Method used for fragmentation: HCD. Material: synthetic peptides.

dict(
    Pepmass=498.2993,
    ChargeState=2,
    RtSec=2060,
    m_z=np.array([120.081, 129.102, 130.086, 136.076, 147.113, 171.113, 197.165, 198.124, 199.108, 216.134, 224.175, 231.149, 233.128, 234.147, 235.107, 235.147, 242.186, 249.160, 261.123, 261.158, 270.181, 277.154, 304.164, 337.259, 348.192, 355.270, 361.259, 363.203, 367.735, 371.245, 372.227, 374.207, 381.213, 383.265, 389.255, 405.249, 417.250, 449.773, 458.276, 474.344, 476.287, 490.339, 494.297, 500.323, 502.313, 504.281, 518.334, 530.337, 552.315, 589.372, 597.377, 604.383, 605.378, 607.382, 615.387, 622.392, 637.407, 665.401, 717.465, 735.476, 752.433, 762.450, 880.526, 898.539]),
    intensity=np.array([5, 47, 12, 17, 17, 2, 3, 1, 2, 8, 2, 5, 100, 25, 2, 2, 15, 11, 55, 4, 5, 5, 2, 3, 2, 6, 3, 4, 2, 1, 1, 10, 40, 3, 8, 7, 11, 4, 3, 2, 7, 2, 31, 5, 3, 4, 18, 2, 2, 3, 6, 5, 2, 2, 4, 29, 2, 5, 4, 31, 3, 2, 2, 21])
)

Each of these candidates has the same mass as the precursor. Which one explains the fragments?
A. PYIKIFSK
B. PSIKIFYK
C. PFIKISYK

A
For the b and y ions, the match counts are 12 for A, 4 for B and 3 for C.

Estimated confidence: 0.99
Peak labels:
ion	m/z
y1	147.113
y2	234.147
y3	381.213
y4	494.297
y5	622.392
y6	735.476
y7	898.539
y7(2+)	449.773
b2	261.123
b3	374.207
b5	615.387
b6	762.450
y1-H2O	129.102
y1-NH3	130.086
y2-H2O	216.134
y3-H2O	363.203
y4-H2O	476.287
y5-H2O	604.383
y6-H2O	717.465
y7-H2O	880.526
b5-H2O	597.377
a2	233.128
internal-FS	235.107
internal-IK	242.186
internal-YI-CO	249.160
internal-IF	261.158
internal-YI	277.154
internal-IFS	348.192
internal-IKI	355.270
internal-KIF	389.255
internal-YIK	405.249
internal-YIKI	518.334
imm. F	120.081
imm. Y	136.076